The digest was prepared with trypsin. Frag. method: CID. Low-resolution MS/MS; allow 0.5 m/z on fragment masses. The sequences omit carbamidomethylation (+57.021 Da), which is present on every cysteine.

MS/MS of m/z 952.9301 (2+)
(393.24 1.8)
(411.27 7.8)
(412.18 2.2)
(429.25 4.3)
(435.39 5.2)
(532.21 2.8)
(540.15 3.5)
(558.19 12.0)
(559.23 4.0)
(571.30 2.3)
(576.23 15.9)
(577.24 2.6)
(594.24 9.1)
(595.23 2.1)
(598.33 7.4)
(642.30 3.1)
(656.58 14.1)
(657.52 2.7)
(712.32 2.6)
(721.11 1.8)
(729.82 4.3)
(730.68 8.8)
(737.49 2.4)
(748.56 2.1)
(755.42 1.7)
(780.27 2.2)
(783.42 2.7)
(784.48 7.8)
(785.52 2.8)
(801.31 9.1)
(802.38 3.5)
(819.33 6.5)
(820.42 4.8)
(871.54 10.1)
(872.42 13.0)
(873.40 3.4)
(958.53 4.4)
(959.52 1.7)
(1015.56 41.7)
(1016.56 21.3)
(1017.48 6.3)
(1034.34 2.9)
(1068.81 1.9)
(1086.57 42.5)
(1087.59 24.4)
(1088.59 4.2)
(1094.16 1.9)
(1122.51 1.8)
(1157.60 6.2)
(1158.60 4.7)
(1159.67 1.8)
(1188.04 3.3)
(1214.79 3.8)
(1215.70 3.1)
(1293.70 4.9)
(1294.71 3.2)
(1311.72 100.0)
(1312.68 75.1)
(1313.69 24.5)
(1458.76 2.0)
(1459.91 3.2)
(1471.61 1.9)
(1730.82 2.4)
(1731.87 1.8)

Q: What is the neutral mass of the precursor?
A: The m/z less the proton mass (1.00728), all multiplied by 2, is 1903.846 Da.

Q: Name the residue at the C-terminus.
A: R, arginine.

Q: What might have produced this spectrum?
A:
1) ETDTM[Oxidation]PGAAGSSWYFLR	99%

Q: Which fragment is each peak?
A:
1311.72 → y12
1312.68 → y12 isotope
1086.57 → y9
1015.56 → y8
1087.59 → y9 isotope
1016.56 → y8 isotope
576.23 → b5-H2O
656.58 → y12++
872.42 → b9-H2O
871.54 → y6
594.24 → b5
801.31 → b8-H2O
784.48 → y5
598.33 → y4
819.33 → b8
1157.60 → y10
435.39 → y3
1293.70 → y12-H2O
1158.60 → y10 isotope
958.53 → y7
429.25 → b4-H2O
729.82 → y13++
1214.79 → y11
1215.70 → y11 isotope
1034.34 → b11
785.52 → y5 isotope
1730.82 → b16
595.23 → b5 isotope
1458.76 → y13
1731.87 → b16 isotope
959.52 → y7 isotope

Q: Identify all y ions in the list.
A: y3, y4, y5, y6, y7, y8, y9, y10, y11, y12 and y13.